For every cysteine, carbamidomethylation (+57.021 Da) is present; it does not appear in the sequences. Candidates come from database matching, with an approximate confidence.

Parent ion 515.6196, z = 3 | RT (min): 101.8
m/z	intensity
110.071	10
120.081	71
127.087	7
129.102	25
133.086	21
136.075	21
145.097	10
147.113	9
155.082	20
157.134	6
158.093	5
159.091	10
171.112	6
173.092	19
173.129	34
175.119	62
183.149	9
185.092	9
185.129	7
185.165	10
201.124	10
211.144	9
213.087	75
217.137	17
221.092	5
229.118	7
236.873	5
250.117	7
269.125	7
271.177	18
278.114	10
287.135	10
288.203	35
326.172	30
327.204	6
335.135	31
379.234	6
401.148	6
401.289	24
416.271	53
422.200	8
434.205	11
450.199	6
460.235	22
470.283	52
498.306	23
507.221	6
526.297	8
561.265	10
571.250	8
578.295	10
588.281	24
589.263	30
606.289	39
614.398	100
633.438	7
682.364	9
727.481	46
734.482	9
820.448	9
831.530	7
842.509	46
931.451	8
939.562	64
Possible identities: {"ATNYGVPDLVNLIR": "99%"}
Modifications: none
Molecular formula: C69H113N19O21
Monoisotopic mass: 1543.8358 Da
Precursor mass error: +0.7 ppm
Share of listed intensity explained: 68%
Backbone bonds with an ion: 11 of 13
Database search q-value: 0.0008
Peak assignments: 175.119 [y1]; 288.203 [y2]; 401.289 [y3]; 614.398 [y5]; 727.481 [y6]; 842.509 [y7]; 939.562 [y8]; 470.283 [y8++]; 173.092 [b2]; 287.135 [b3]; 450.199 [b4]; 507.221 [b5]; 606.289 [b6]; 931.451 [b9]; 158.093 [y1-NH3]; 271.177 [y2-NH3]; 498.306 [y4-NH3]; 155.082 [b2-H2O]; 269.125 [b3-H2O]; 588.281 [b6-H2O]; 589.263 [b6-NH3]; 145.097 [a2]; 578.295 [a6]; 185.092 [internal PD-CO]; 201.124 [internal DL-CO]; 213.087 [internal PD]; 221.092 [internal YG]; 229.118 [internal DL]; 250.117 [internal NY-CO]; 278.114 [internal NY]; 326.172 [internal PDL]; 327.204 [internal LVN]; 335.135 [internal NYG]; 434.205 [internal NYGV]; 136.075 [immonium Y]

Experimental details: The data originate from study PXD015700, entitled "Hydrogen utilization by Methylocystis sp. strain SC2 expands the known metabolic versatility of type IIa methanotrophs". The biological material was derived from Methylocystis hydrogenophila. Experimental condition: strain: SC2; material: cells. The digest was prepared with trypsin. Mass spectrometer: Q Exactive.